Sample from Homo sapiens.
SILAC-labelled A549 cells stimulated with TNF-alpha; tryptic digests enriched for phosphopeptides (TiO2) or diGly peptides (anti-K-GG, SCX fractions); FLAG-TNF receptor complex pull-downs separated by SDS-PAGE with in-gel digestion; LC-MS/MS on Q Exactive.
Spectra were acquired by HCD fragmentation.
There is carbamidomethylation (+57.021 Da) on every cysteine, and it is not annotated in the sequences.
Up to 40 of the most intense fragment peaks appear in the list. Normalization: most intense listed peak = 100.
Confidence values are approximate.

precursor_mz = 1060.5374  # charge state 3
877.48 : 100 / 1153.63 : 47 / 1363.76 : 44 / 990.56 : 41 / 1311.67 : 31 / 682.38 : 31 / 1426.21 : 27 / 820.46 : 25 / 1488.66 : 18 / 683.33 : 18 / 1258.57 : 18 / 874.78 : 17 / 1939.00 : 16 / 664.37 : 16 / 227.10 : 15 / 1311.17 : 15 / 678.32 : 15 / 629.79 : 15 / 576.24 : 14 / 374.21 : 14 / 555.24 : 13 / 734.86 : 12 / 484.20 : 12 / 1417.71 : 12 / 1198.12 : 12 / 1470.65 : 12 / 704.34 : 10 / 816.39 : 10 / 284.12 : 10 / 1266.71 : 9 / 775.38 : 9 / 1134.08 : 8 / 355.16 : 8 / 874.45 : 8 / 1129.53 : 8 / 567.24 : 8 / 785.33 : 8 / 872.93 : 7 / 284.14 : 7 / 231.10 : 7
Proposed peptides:
#1 [Carbamyl]-QRETPEGAEAKPWYEPIYLGGVFQLEK picked at isotope +1 (prob. 90%)
Elemental formula: C146H216N36O44
Calculated mass: 3177.5771 Da
Bond coverage: 12 of 26
Protein match: Tumor necrosis factor (TNF, P01375)
Species: Homo sapiens
Ions assigned:
877.48 : 100 <y8> / 1153.63 : 47 <y10> / 1363.76 : 44 <y12> / 990.56 : 41 <y9> / 1311.67 : 31 <y23^2+ iso1> / 682.38 : 31 <y12^2+> / 1426.21 : 27 <y25^2+> / 820.46 : 25 <y7> / 1488.66 : 18 <unassigned> / 683.33 : 18 <unassigned> / 1258.57 : 18 <unassigned> / 874.78 : 17 <unassigned> / 1939.00 : 16 <y16> / 664.37 : 16 <y5> / 227.10 : 15 <int(PE)> / 1311.17 : 15 <y23^2+> / 678.32 : 15 <unassigned> / 629.79 : 15 <unassigned> / 576.24 : 14 <int(PWYE)> / 374.21 : 14 <int(PIY)> / 555.24 : 13 <int(PEGAEA)> / 734.86 : 12 <unassigned> / 484.20 : 12 <int(PEGAE)> / 1417.71 : 12 <y25-NH3^2+> / 1198.12 : 12 <y21^2+> / 1470.65 : 12 <unassigned> / 704.34 : 10 <unassigned> / 816.39 : 10 <unassigned> / 284.12 : 10 <int(PEG)> / 1266.71 : 9 <y11> / 775.38 : 9 <unassigned> / 1134.08 : 8 <y19^2+> / 355.16 : 8 <int(PEGA)> / 874.45 : 8 <unassigned> / 1129.53 : 8 <unassigned> / 567.24 : 8 <unassigned> / 785.33 : 8 <unassigned> / 872.93 : 7 <unassigned> / 284.14 : 7 <int(PW)> / 231.10 : 7 <int(ET)>